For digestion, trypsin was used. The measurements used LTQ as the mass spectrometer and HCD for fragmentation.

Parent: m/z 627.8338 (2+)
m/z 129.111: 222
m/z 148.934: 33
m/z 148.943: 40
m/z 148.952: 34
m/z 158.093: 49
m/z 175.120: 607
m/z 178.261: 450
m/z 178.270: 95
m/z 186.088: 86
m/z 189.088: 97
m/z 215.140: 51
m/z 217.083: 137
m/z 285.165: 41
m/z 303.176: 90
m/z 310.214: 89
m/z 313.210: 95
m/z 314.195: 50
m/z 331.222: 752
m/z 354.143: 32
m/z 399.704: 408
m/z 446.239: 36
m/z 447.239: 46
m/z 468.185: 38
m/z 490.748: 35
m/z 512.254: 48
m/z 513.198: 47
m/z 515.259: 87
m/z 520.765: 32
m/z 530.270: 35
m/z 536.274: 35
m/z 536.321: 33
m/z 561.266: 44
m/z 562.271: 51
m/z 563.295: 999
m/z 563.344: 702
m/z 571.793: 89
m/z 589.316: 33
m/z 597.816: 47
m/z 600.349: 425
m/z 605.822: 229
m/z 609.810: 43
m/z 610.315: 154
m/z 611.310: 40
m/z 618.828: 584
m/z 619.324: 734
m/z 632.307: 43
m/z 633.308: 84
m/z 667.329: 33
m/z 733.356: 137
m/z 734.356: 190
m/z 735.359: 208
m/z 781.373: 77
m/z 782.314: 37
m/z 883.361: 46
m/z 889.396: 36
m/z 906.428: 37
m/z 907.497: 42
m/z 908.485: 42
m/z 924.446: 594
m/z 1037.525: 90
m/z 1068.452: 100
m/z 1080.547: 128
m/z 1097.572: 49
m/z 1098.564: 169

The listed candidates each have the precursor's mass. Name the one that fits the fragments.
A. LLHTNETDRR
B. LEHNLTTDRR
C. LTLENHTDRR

C, that is, LTLENHTDRR.

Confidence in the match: confident
Peak labels:
y1 175.12
y2 331.22
y6++ 399.70
y8++ 520.77
b2 215.14
b8 924.45
b9 1080.55
y1-NH3 158.09
y2-H2O 313.21
y2-NH3 314.20
y4-NH3 530.27
y5-NH3 667.33
y6-NH3 781.37
y8-NH3++ 512.25
b3-H2O 310.21
b8-H2O 906.43
parent-H2O++ 618.83
parent-NH3++ 619.32
int. TD-CO 189.09
int. TD 217.08
int. HTD 354.14
int. NHTD 468.19